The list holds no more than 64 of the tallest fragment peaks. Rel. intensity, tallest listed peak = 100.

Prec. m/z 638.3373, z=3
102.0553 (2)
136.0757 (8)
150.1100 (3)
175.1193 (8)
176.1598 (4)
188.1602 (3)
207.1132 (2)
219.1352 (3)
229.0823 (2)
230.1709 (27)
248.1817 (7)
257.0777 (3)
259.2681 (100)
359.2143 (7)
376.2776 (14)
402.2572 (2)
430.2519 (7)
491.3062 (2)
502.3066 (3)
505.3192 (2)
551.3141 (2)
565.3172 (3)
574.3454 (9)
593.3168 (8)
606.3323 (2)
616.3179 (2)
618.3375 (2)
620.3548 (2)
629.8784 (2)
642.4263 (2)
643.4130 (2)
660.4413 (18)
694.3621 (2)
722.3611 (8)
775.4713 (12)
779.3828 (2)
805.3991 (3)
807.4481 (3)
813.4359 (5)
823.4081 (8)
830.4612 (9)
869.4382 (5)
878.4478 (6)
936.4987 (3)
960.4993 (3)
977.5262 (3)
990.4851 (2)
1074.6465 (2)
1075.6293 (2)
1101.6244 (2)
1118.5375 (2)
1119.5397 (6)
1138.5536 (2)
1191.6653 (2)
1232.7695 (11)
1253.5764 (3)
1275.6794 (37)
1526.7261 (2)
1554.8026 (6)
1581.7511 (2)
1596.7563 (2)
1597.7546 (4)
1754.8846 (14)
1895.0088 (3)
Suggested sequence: (tmt)-EAYETLSDDQK(tmt)R (prob. 0.99)
Modifications: a TMT 6/10/11-plex tag on the N-terminus and a TMT 6/10/11-plex tag on K11; Calculated monoisotopic mass: 1911.9944 Da; Precursor mass error: -2.2 ppm; Intensity explained: 34%; Protein match: Chaperone protein DnaJ (dnaJ, P17631); Observed mass: 1911.990 Da
Annotated peaks:
intact tag: 230.1709
y3: 660.4413
y4: 775.4713
y1: 175.1193
b4: 722.3611
b3: 593.3168
b5: 823.4081
imm. Y: 136.0757
b2: 430.2519
b1: 359.2143
y11: 1554.8026
b5-18: 805.3991
y6-17: 960.4993
a3: 565.3172
b6: 936.4987
b9: 1253.5764
y6: 977.5262
y3-18: 642.4263
a2: 402.2572
a4: 694.3621
b8: 1138.5536
y8: 1191.6653
y3-17: 643.4130
imm. E: 102.0553

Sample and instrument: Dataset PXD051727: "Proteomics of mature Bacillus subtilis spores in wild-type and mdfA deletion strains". Biological source: Bacillus subtilis PY79. Sample conditions: strain: PY79; material: mature spores; extract: high pH reversed-phase peptide fraction; fraction: 1. The protease here was trypsin. Instrument: Orbitrap Fusion.